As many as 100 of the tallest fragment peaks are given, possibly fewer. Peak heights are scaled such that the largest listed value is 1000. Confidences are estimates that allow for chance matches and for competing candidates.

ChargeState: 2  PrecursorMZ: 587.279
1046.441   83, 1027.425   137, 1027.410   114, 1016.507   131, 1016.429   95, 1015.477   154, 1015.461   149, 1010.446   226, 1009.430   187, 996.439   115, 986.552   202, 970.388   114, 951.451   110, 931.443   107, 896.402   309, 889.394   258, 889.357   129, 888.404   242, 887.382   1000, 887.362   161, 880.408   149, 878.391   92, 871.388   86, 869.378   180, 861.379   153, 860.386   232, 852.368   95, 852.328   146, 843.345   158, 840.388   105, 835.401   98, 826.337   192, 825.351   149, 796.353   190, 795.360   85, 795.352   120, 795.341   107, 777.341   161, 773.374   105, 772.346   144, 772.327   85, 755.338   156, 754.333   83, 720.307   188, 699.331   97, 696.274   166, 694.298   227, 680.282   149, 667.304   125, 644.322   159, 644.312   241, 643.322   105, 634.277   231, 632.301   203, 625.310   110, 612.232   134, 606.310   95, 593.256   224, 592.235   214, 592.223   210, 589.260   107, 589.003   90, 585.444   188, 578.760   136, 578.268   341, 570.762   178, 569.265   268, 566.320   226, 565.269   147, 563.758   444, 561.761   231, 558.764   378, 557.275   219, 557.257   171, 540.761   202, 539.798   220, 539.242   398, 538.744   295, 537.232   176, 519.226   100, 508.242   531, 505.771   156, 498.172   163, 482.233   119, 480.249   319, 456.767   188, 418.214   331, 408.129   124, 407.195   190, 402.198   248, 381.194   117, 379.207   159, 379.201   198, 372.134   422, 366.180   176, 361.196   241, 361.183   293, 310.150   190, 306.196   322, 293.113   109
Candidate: GTKDEYTTMK
Certainty: 0.99
Close rivals: n/a
Calculated mass: 1172.5383 Da
Matched intensity: 25%
Backbone bonds with an ion: 7 of 9
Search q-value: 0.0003
Protein: Uncharacterized protein (NEF87_001880, A0ABY6HQ04)
Neutral mass: 1172.543 Da
Residues the ladder does not order: E5-Y6, M9-K10
Interpreted peaks:
- y7, 887.382
- y8^2+, 508.242
- y9^2+, 558.764
- precursor-H2O^2+, 578.268
- y4, 480.249
- b8, 896.402
- b4, 402.198
- b6, 694.298
- y3, 379.201
- b9-H2O, 1009.430
- y7-H2O, 869.378
- b7-H2O, 777.341
- y8, 1015.477
- y6, 772.346
- precursor-NH3^2+, 578.760
- b7, 795.352
- b8-H2O, 878.391

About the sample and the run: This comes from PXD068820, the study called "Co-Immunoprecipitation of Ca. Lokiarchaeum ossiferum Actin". The sample was sourced from Candidatus Lokiarchaeum ossiferum. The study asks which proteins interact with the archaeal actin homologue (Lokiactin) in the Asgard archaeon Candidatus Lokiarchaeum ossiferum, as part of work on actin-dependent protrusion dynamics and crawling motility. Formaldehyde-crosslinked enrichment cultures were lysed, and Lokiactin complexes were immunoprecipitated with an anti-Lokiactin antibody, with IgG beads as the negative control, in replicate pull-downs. Peptides were generated by digestion with trypsin. Instrument: timsTOF HT.